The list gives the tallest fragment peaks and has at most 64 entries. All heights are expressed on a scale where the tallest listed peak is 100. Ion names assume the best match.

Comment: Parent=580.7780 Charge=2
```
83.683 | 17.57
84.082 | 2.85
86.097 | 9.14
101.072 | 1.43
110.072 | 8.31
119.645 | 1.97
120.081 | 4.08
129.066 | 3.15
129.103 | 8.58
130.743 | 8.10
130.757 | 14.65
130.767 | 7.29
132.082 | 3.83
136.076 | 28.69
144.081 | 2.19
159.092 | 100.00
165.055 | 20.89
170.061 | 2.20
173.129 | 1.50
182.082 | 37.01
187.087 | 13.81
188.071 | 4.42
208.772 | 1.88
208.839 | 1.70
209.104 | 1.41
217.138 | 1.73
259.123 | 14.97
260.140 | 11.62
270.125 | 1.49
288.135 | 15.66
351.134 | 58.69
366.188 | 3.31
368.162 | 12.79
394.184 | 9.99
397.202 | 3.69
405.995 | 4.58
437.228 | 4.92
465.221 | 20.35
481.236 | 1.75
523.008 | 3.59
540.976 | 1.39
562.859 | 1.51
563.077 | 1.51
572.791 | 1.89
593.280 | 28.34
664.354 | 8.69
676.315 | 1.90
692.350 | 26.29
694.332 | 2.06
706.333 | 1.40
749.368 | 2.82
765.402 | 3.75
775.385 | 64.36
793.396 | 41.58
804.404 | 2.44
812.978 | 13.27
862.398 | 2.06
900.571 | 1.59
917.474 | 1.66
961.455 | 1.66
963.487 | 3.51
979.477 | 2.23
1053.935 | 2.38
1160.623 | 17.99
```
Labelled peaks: 182.082 (y1), 368.162 (y2), 394.184 (b4), 465.221 (b5), 593.280 (b6), 692.350 (b7), 793.396 (b8), 397.202 (b8²⁺), 979.477 (b9), 749.368 (y6-H2O), 288.135 (b6-H2O²⁺), 775.385 (b8-H2O), 481.236 (b9-H2O²⁺), 366.188 (a4), 437.228 (a5), 664.354 (a7), 765.402 (a8), 209.104 (internal-AH), 101.072 (Q immonium), 110.072 (H immonium), 136.076 (Y immonium), 159.092 (W immonium)
Call: GQAHAQVTWY 99%
Mods: none; Elemental formula: C53H73N15O15; Error: +0.3 ppm; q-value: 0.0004; Source protein: Basement membrane-specific heparan sulfate proteoglycan core protein (HSPG2, P98160); Organism: Homo sapiens; Observed mass: 1159.541 Da

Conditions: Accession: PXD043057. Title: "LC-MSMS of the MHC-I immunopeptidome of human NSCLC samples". Derived from Homo sapiens. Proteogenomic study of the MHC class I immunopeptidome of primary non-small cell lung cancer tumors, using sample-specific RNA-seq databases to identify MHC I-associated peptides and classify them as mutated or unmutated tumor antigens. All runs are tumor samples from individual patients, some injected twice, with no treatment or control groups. Conditions of this sample: material: lung tumor tissue; clinical group: non-small cell lung carcinoma; extract: MHC class I immunoprecipitation (W6/32), eluted peptides. The experiment did not involve protease digestion of the sample. Which instrument? orbitrap.